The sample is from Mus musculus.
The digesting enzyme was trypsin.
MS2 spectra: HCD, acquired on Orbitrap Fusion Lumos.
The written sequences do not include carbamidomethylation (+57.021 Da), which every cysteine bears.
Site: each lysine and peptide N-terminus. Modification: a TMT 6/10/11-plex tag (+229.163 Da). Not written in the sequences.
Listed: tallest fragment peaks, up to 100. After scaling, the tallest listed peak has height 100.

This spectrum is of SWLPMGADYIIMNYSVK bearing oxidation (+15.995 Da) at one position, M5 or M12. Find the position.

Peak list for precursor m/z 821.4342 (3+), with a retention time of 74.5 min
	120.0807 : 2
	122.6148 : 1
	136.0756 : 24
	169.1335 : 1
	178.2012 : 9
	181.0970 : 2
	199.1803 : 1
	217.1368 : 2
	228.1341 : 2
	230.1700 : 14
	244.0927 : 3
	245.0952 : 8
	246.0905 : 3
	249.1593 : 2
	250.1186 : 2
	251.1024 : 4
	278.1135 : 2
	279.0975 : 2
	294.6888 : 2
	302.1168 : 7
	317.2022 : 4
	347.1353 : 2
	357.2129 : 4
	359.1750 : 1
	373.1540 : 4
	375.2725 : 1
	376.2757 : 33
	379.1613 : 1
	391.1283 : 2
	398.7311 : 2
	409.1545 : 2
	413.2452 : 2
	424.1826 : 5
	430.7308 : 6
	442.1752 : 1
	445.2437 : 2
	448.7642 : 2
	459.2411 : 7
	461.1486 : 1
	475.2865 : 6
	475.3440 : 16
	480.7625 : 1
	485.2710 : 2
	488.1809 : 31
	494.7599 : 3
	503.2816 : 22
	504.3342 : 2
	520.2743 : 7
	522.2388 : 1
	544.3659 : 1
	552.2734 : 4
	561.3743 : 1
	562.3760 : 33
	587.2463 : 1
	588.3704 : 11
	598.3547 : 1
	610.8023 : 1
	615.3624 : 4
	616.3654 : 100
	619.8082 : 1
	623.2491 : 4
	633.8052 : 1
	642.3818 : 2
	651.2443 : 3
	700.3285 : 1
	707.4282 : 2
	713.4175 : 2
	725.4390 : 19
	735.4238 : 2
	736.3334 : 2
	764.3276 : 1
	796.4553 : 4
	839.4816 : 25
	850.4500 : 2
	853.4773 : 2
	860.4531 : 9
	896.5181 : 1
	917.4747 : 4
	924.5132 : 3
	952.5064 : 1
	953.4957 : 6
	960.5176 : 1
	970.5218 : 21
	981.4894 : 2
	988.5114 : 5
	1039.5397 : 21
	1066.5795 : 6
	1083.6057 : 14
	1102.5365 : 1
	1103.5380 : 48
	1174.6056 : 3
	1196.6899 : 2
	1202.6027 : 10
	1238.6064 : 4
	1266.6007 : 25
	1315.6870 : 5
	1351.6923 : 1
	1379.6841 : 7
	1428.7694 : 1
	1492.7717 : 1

When tested against y6 at 970.5218, b8 at 1103.5380 and b9 at 1266.6007, the placement at M5 holds and the placement at M12 does not. Site = M5; peptide = SWLPM(ox)GADYIIMNYSVK.

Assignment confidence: 99%
Peak labels: y1 at 376.2757, y2 at 475.3440, y3 at 562.3760, y4 at 725.4390, y5 at 839.4816, y6 at 970.5218, y7 at 1083.6057, y8 at 1196.6899, b1 at 317.2022, b2 at 503.2816, b3 at 616.3654, b4 at 713.4175, b5 at 860.4531, b6 at 917.4747, b7 at 988.5114, b8 at 1103.5380, b9 at 1266.6007, b10 at 1379.6841, b11 at 1492.7717, y3-H2O at 544.3659, y4-H2O at 707.4282, y6-H2O at 952.5064, y6-NH3 at 953.4957, y7-NH3 at 1066.5795, b2-H2O at 485.2710, b3-H2O at 598.3547, b5-CH4SO at 796.4553, b6-CH4SO at 853.4773, b7-CH4SO at 924.5132, b8-CH4SO at 1039.5397, b9-CH4SO at 1202.6027, b10-CH4SO at 1315.6870, b11-CH4SO at 1428.7694, a2 at 475.2865, a3 at 588.3704, a7 at 960.5176, a9 at 1238.6064, a10 at 1351.6923, internal-GAD at 244.0927, internal-PM(ox) at 245.0952, internal-MN at 246.0905, internal-NY-CO at 250.1186, internal-YS at 251.1024, internal-NY at 278.1135, internal-DY at 279.0975, internal-PM(ox)G at 302.1168, internal-IMN at 359.1750, internal-PM(ox)GA at 373.1540, internal-M(ox)GAD at 391.1283, internal-MNY at 409.1545, internal-PM(ox)GAD at 488.1809, internal-IMNY at 522.2388, internal-PM(ox)GADY at 651.2443, imm. Y at 136.0756, cleaved tag at 230.1700